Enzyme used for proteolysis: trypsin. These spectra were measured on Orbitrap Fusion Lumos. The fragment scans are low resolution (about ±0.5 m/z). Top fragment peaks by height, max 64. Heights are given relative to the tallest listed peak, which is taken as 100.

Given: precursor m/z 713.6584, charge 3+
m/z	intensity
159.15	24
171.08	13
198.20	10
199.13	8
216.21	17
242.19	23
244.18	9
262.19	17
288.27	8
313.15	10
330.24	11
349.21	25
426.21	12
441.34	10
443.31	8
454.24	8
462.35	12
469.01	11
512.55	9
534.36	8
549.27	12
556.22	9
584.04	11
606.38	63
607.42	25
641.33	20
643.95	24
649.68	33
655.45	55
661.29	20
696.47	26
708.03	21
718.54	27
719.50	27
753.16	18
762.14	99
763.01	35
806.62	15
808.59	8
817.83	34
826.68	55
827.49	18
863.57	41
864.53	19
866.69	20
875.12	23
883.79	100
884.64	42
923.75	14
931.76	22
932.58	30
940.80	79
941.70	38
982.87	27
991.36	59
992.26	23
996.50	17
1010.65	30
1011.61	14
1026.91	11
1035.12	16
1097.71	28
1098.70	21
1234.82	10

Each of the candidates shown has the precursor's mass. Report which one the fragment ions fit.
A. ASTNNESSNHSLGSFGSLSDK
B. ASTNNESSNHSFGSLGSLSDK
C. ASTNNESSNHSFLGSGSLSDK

ASTNNESSNHSFGSLGSLSDK, choice B. Matching b and y ions: 17 for A, 19 for B and 17 for C.

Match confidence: almost certain, 99%
Annotation:
ion	m/z
y17^2+	883.79
y15^2+	762.14
y18^2+	940.80
y6	606.38
y19^2+	991.36
y16^2+	826.68
y9	863.57
y10	1010.65
y11	1097.71
y14^2+	718.54
y7	719.50
y6 isotope	607.42
y3	349.21
b2	159.15
b3-18	242.19
y11 isotope	1098.70
precursor-18^3+	708.03
y19^3+	661.29
y9 isotope	864.53
y2	262.19
y8	806.62
y10 isotope	1011.61
y11^2+ or y5	549.27
y4	462.35
y12	1234.82
y2-18	244.18